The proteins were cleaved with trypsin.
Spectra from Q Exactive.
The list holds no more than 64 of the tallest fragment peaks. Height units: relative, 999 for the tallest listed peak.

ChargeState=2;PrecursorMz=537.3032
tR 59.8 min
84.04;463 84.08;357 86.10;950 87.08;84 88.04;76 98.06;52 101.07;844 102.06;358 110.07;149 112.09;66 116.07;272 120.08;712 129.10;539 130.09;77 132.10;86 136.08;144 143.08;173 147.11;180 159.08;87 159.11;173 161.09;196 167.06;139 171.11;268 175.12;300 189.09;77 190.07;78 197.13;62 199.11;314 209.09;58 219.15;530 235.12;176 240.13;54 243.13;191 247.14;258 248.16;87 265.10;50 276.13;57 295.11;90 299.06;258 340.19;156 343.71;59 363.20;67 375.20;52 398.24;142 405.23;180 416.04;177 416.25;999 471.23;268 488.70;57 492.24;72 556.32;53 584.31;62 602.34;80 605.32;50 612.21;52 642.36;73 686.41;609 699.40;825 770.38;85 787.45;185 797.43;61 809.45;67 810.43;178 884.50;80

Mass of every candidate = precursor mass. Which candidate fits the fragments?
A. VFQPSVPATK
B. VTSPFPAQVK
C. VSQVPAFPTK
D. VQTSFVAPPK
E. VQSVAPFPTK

A, peptide VFQPSVPATK.

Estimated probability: 99%
Peak annotations:
416.25  y4
101.07  immonium Q
699.40  y7
120.08  immonium F
129.10  y1-H2O
219.15  a2
84.04  immonium Q-NH3
84.08  immonium K-NH3
247.14  b2
405.23  y8-H2O 2+
147.11  y1
810.43  y8-NH3
398.24  y4-H2O
248.16  y2
602.34  y6
130.09  y1-NH3
809.45  y8-H2O
375.20  b3